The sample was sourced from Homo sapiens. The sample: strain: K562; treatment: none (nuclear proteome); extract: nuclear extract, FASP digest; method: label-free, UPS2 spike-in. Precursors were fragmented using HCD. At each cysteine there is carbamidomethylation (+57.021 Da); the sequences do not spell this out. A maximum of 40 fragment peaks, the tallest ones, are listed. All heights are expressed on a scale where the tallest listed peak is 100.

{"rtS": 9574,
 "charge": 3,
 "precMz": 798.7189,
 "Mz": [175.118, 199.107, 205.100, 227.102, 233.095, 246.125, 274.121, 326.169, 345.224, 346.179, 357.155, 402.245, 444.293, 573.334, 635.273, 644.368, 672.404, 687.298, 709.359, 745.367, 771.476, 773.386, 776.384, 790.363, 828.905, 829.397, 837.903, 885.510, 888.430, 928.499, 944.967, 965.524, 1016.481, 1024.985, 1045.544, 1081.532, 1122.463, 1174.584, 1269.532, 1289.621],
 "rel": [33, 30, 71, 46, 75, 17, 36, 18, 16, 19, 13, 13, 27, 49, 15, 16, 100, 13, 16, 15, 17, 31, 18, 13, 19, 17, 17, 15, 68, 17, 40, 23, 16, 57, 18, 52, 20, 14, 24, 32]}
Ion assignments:
- y(1) +R, 175.118
- y(3) +VA, 345.224
- y(4) +V, 444.293
- y(5) +E, 573.334
- y(6) +V, 672.404
- y(7) +V, 771.476
- y(8) +N, 885.510
- y(9) +C, 1045.544
- y(10) +E, 1174.584
- y(11) +D, 1289.621
- y(12)^2 +K, 709.359
- y(14)^2 +GA, 773.386
- y(15)^2 +E, 837.903
- y(16)^2 +T, 888.430
- y(17)^2 +L, 944.967
- y(18)^2 +C, 1024.985
- y(19)^2 +L, 1081.532
- b(2) +TM, 233.095
- b(3) +L, 346.179
- y(15)-H2O^2, 828.905
- y(15)-NH3^2, 829.397
- a(2), 205.100
- internal LC-CO, 246.125
- internal LC, 274.121
ID: TMLCLTEGAKDECNVVEVVAR, very strong
Modified residues: only the fixed ones
Theoretical neutral mass: 2393.1389 Da
Precursor mass error: -1.7 ppm
Explained intensity: 73%
Backbone bonds with an ion: 17 of 20
Protein match: Nucleoplasmin-3 (NPM3, O75607)
Taxon: Homo sapiens
Measured neutral mass: 2393.135 Da
Residues the ladder does not order: T1-M2, G8-A9, V19-A20